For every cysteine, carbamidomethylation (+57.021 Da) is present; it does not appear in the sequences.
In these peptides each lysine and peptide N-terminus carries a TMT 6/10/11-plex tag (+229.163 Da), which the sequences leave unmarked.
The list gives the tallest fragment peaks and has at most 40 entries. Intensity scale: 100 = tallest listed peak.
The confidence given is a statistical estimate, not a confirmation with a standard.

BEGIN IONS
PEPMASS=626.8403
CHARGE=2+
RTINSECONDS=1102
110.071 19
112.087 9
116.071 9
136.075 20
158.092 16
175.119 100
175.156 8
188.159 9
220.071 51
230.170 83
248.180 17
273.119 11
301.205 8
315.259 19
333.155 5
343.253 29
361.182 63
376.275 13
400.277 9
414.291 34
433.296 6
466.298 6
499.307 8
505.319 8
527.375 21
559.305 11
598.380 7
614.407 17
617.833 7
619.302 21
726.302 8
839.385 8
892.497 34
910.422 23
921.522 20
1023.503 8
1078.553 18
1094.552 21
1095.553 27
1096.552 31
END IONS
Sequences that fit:
1) LAISYDADR, probability 0.99
Chemical formula: C52[13C]4H90N13[15N]O18; Monoisotopic mass: 1251.6662 Da; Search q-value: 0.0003; Measured neutral mass: 1251.666 Da
Fragment ions:
- y_1, 175.119
- y_3, 361.182
- y_6, 726.302
- y_7, 839.385
- y_8, 910.422
- b_1, 343.253
- b_2, 414.291
- b_3, 527.375
- b_4, 614.407
- b_6, 892.497
- b_8, 1078.553
- y_1-NH3, 158.092
- y_2-NH3, 273.119
- a_1, 315.259
- parent-H2O^2, 617.833
- imm R-NH3, 112.087
- imm Y, 136.075
- cleaved tag, 230.170

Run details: Source species: Qipengyuania flava. The study asks how the cold-seep bacterium Erythrobacter flavus 21-3, which lacks the Sox complex, oxidises thiosulfate and makes zero-valent sulfur. TMT proteomics compared cells grown in 2216E medium with or without 40 mM thiosulfate, harvested at 18 h and 36 h, in three biological replicates. Candidate genes were then tested with knockout mutants. The sample: strain: 21-3; genome: CP032228; material: cells; genotype: wild type; medium: 2216E marine broth in artificial seawater. Digest: trypsin. Instrument = Q Exactive Plus; fragmentation = HCD.